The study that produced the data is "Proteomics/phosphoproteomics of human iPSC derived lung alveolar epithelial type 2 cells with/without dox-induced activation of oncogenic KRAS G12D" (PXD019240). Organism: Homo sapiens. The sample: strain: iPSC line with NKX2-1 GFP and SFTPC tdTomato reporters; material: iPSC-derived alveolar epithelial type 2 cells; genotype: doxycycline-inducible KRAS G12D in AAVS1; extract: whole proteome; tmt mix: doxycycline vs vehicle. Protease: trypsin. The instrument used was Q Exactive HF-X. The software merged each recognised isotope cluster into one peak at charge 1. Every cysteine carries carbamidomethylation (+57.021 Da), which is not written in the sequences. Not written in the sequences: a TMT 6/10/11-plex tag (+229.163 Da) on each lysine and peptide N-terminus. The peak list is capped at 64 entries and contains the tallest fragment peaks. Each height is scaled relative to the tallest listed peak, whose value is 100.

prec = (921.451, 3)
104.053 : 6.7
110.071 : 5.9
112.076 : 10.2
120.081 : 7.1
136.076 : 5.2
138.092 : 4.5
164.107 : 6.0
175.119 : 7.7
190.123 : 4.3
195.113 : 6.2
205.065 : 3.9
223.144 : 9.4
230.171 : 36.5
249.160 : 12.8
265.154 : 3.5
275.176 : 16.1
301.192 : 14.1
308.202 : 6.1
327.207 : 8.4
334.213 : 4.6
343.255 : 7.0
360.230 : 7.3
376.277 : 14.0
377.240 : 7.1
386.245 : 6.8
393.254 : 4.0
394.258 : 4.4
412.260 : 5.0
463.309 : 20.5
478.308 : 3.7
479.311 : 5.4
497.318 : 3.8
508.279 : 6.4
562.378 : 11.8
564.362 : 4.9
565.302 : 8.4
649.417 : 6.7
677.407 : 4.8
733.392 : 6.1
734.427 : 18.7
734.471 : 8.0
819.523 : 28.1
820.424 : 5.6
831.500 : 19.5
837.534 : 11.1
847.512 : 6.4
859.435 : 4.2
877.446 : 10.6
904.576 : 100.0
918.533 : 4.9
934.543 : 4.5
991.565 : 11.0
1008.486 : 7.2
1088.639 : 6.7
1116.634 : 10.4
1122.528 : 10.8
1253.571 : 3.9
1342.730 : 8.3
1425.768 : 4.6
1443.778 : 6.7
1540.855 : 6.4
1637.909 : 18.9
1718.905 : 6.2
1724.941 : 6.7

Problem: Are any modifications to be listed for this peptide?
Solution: Yes. Present: oxidation on M13.

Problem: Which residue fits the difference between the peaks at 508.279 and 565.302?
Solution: The step is 57.023; glycine (G) has residue mass 57.021 and matches it.

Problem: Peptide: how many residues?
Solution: 24 amino acid residues.

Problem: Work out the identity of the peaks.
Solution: immonium M at 104.053, immonium F at 120.081, intact tag at 230.171, y1 at 376.277, b1 at 377.240, y2 at 463.309, b2 at 508.279, y3 at 562.378, b3 at 565.302, y4 at 677.407, b5 at 733.392, y5 at 734.427, b6 at 820.424, y6 at 847.512, b7-18 at 859.435, b7 at 877.446, y7 at 934.543, y8 at 991.565, b8 at 1008.486, b9 at 1122.528, b10 at 1253.571

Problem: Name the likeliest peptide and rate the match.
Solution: FMGPASGMNMSGM[+15.9949]GGLGSLGDVSK, 90%; or FMGPASGMNM[+15.9949]SGMGGLGSLGDVSK, 10%
The peaks do not settle the modification site.